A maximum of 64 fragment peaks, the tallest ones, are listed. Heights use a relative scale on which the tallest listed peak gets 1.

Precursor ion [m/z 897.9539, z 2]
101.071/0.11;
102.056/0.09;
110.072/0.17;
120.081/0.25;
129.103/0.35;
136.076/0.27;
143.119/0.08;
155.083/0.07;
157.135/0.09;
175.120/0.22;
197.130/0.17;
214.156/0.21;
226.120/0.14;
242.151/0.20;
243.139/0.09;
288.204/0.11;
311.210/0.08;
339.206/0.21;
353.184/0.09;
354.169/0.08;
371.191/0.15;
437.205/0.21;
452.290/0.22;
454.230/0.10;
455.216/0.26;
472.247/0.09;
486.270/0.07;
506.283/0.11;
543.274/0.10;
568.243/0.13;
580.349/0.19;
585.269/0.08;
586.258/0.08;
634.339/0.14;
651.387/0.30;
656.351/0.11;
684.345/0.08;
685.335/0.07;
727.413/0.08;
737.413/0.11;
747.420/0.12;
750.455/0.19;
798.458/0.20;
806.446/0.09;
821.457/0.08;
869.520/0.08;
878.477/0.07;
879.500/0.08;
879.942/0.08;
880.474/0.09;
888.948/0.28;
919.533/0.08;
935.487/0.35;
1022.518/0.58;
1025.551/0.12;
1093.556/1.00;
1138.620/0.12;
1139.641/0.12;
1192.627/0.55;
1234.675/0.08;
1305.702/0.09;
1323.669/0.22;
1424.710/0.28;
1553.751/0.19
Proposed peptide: QLETMVASGMLQSLMR - near certain
Molecular formula: C74H131N21O24S3
Precursor error: +5.3 ppm
Matched intensity: 53%
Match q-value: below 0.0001
Protein: HDIG domain protein (DVU_3021, Q726T5)
Protein positions: 255-270
Species: Nitratidesulfovibrio vulgaris
Measured neutral mass: 1793.893 Da
Peak identities:
  101.071 a1
  102.056 imm E
  175.120 y1
  214.156 a2
  242.151 b2
  353.184 b3-H2O
  354.169 b3-NH3
  371.191 b3
  454.230 b4-H2O
  455.216 b4-NH3
  472.247 b4
  506.283 y4
  585.269 b5-H2O
  586.258 b5-NH3
  634.339 y5
  684.345 b6-H2O
  685.335 b6-NH3
  747.420 y6
  878.477 y7
  888.948 p-H2O^2
  935.487 y8
  1022.518 y9
  1093.556 y10
  1192.627 y11
  1323.669 y12
  1424.710 y13
  1553.751 y14

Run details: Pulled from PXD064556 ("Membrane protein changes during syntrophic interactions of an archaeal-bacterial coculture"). Species in the dataset: Nitratidesulfovibrio vulgaris str. Hildenborough and Methanococcus maripaludis S2. Recorded for this sample: material: whole cells; medium: CCMA medium, anaerobic, 37 °C; time: stationary phase. Digestion enzyme: trypsin. Fragmentation by HCD; spectra measured on Orbitrap Exploris 480.